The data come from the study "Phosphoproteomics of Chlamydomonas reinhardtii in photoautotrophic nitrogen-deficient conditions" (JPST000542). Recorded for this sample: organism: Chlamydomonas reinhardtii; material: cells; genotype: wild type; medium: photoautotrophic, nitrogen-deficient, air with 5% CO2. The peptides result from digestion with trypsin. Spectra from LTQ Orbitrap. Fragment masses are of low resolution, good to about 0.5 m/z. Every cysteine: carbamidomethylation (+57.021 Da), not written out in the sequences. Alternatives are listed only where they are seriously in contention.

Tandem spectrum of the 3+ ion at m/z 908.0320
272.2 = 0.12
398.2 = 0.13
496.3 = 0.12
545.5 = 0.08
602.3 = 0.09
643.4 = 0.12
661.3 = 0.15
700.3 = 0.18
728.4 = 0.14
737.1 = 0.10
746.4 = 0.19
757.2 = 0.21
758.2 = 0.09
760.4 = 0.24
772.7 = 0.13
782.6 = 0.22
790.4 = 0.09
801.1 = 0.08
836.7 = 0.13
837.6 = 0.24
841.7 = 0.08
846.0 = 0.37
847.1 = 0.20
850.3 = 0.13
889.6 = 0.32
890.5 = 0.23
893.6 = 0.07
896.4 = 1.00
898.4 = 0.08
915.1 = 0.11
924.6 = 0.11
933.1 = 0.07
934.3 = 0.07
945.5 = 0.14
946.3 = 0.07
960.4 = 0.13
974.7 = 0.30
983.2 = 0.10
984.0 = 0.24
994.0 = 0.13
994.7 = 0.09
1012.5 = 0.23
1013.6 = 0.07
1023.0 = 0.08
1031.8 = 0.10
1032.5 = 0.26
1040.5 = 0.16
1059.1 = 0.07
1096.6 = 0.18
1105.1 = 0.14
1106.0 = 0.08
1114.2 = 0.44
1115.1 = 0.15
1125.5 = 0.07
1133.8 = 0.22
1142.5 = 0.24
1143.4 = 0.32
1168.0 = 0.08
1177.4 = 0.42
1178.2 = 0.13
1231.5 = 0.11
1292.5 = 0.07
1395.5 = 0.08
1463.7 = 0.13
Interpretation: GFGM[+15.9949]HDASTQDEQAAQSSTGGFGS[+79.9663]PR, 98%
Modified residues: oxidation on M4 and phosphorylation on S24
Formula: C107H161N34O46PS
Calculated monoisotopic mass: 2721.0763 Da
Precursor error: -0.8 ppm
Backbone bonds with an ion: 11 of 25
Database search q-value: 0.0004
Measured neutral mass: 2721.074 Da
Peak identities: 272.2 y2; 398.2 y4-H3PO4; 496.3 y4; 545.5 y5-H3PO4; 602.3 y6-H3PO4; 661.3 b6; 700.3 y6; 746.4 b14(2+); 757.2 y7; 758.2 y7 iso1; 760.4 y8-H3PO4; 846.0 b16(2+); 889.6 b17(2+); 933.1 b18(2+); 934.3 y10-H3PO4; 945.5 y9; 946.3 y9 iso1; 974.7 b19-H2O(2+); 1032.5 y10; 1040.5 b21(2+); 1105.1 b22-H2O(2+); 1114.2 b22(2+); 1142.5 b23(2+) or y11-H2O; 1177.4 b24-H3PO4(2+); 1231.5 y12; 1292.5 b12